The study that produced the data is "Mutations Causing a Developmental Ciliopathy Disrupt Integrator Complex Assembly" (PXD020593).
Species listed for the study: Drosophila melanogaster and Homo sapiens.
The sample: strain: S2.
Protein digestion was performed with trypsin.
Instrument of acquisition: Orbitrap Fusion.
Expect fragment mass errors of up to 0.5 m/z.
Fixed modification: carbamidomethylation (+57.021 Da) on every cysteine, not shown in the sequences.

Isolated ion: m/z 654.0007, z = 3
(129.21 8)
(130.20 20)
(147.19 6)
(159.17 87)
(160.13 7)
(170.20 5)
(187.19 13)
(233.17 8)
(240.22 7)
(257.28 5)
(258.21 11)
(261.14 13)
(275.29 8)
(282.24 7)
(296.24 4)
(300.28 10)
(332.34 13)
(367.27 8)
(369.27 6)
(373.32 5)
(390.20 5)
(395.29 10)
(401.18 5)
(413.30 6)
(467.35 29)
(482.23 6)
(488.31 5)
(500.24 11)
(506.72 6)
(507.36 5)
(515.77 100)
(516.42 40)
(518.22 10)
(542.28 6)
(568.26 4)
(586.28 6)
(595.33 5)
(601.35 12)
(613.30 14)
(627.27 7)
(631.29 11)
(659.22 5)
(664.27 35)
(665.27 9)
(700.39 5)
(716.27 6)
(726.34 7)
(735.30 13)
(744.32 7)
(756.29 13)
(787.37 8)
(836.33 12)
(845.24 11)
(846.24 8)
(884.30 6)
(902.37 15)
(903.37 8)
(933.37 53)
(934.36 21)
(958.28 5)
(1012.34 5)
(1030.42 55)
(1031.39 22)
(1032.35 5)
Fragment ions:
147.19 y1
664.27 y5
735.30 y6
836.33 y7
933.37 y8
467.35 y8^2
1030.42 y9
515.77 y9^2
261.14 b2
518.22 b5
631.29 b6
744.32 b7
506.72 y9-18^2
401.18 b4-18
500.24 b5-18
726.34 b7-18
613.30 b11^2 or b6-18
159.17 Imm-W
934.36 y8 iso1
1031.39 y9 iso1
Candidate peptides:
  MEASVLLWPPTAPYEQK (confidence 0.99)
Theoretical neutral mass: 1958.9812 Da
Backbone bonds with an ion: 10 of 16
Source protein: Integrator complex subunit 14 (IntS14, Q9VPY0)
Location: 243-259
Protein's organism: Drosophila melanogaster
Neutral mass: 1958.980 Da
Order not fixed by the main ion series: M1-E2, A3-V5, P13-Q16